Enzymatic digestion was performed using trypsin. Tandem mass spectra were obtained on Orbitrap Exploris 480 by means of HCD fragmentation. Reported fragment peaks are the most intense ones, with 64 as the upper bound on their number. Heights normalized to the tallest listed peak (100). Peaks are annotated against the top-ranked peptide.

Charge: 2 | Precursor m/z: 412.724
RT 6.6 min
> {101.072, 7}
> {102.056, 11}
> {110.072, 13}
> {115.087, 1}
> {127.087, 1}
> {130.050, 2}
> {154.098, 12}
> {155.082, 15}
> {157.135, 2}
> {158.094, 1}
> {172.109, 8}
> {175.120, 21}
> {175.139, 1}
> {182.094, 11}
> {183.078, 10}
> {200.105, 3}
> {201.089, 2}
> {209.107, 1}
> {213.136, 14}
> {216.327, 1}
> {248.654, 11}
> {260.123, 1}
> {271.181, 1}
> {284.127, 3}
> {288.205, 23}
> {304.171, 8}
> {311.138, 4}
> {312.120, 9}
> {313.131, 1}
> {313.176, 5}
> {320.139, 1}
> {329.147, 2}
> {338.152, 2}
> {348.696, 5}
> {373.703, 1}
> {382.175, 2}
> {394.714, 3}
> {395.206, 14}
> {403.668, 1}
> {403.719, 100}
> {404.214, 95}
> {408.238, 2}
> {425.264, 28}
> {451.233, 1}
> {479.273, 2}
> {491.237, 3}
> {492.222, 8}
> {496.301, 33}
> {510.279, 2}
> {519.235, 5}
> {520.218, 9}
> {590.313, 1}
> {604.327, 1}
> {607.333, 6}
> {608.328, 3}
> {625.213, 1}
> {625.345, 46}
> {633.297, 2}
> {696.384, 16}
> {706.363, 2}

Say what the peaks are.
y1 = 175.120 | y2 = 288.205 | y3 = 425.264 | y4 = 496.301 | y4^2+ = 248.654 | y5 = 625.345 | y5^2+ = 313.176 | y6 = 696.384 | y6^2+ = 348.696 | b2 = 200.105 | b3 = 329.147 | y1-NH3 = 158.094 | y2-NH3 = 271.181 | y3-NH3 = 408.238 | y4-NH3 = 479.273 | y5-H2O = 607.333 | y5-H2O^2+ = 304.171 | b2-H2O = 182.094 | b2-NH3 = 183.078 | b3-H2O = 311.138 | b3-NH3 = 312.120 | b4-H2O = 382.175 | b5-H2O = 519.235 | b5-NH3 = 520.218 | b5-H2O^2+ = 260.123 | b6-NH3 = 633.297 | a1 = 101.072 | a2 = 172.109 | p-H2O^2+ = 403.719 | p-NH3^2+ = 404.214 | internal AE = 201.089 | internal AH = 209.107 | internal EAHI = 451.233 | immonium E = 102.056 | immonium H = 110.072

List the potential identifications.
QAEAHIR
Match probability: 99%

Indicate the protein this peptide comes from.
Adenylyl-sulfate reductase subunit alpha (aprA, A0A6N7ITY8, Desulfofundulus thermobenzoicus), residues 568 to 574 (shared; other genes: 1).

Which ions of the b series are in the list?
b2 and b3.

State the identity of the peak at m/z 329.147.
Peak at m/z 329.147, assigned b3: the first 3 residues (QAE), charge 1+.

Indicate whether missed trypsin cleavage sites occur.
The peptide contains none.